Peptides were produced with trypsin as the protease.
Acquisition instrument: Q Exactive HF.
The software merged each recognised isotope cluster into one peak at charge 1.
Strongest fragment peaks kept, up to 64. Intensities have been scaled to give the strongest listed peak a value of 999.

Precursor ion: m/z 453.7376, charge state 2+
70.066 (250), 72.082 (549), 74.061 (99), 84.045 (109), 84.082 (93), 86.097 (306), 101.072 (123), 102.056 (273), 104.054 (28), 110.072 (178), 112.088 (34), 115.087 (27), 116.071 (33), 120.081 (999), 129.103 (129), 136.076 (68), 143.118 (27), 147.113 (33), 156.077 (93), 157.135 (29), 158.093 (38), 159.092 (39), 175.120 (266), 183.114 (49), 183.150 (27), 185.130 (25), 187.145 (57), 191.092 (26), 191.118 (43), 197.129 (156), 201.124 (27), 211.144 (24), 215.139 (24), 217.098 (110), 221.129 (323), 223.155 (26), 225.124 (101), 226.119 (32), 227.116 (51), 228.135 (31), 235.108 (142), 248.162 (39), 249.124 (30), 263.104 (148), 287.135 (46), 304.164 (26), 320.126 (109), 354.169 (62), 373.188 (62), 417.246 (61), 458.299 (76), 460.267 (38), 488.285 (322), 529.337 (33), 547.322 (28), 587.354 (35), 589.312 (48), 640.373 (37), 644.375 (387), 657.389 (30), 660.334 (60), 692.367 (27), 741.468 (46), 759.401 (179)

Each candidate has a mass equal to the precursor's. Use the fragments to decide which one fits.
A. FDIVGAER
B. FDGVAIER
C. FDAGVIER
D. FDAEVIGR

B (FDGVAIER). Compare the matched b and y ions: 5 for A, 9 for B, 6 for C and 4 for D.

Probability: 0.99
Peak assignments:
120.081: immonium F
72.082: immonium V
644.375: y6
488.285: y4
86.097: immonium L/I
102.056: immonium E
175.120: y1
759.401: y7
263.104: b2
235.108: a2
84.045: immonium E-H2O
320.126: b3
417.246: y3
287.135: y2-NH3
158.093: y1-NH3
587.354: y5
112.088: immonium R-NH3
228.135: int. GVA
157.135: int. AI-CO
304.164: y2
185.130: int. AI